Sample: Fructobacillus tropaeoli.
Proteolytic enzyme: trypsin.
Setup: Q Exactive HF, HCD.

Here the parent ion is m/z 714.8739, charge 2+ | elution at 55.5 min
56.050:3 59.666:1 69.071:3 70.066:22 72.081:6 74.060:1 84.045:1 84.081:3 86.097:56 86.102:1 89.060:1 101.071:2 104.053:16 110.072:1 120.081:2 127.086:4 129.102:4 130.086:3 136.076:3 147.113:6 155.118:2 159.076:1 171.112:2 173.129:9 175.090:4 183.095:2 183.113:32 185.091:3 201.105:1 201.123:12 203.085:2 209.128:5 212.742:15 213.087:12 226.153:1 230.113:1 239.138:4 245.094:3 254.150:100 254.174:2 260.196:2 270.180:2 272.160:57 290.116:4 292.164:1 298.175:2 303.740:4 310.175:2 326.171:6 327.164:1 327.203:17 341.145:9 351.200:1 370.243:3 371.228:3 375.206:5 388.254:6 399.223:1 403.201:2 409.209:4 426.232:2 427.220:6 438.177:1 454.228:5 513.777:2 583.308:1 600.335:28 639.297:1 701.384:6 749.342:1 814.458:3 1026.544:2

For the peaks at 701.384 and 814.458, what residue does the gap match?
Delta = 113.074; match: leucine or isoleucine (L/I) (residue mass 113.084).

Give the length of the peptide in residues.
It has 13 residues.

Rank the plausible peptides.
ISAMPDLTPDQIK
Match confidence: confident, 99%

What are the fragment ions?
254.150 -> b3-H2O+ | 272.160 -> b3+ | 86.097 -> L/I immonium | 183.113 -> b2-H2O+ | 600.335 -> y5+ | 70.066 -> P immonium | 104.053 -> M immonium | 213.087 -> int(PD) | 201.123 -> b2+ | 341.145 -> int(PDQ) | 173.129 -> a2+ | 147.113 -> y1+ | 427.220 -> int(PDLT) | 326.171 -> int(PDL) | 701.384 -> y6+ | 388.254 -> y3+ | 454.228 -> int(PDQI) | 375.206 -> a4+ | 175.090 -> int(AM-CO) | 129.102 -> y1-H2O+ | 290.116 -> int(SAM) | 130.086 -> y1-NH3+ | 371.228 -> y3-NH3+ | 84.081 -> K-NH3 immonium | 814.458 -> y7+ | 185.091 -> int(PD-CO) | 370.243 -> y3-H2O+ | 513.777 -> y9++ | 260.196 -> y2+ | 203.085 -> int(AM) | 403.201 -> b4+ | 1026.544 -> y9+ | 101.071 -> Q immonium | 159.076 -> int(SA) | 399.223 -> y7-NH3++ | 639.297 -> int(PDLTPD) | 583.308 -> y5-NH3+ | 84.045 -> Q-NH3 immonium | 74.060 -> T immonium

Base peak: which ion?
The peak at m/z 254.150 belongs to b3-H2O+, i.e. the first 3 residues (ISA), charge 1+ after loss of water.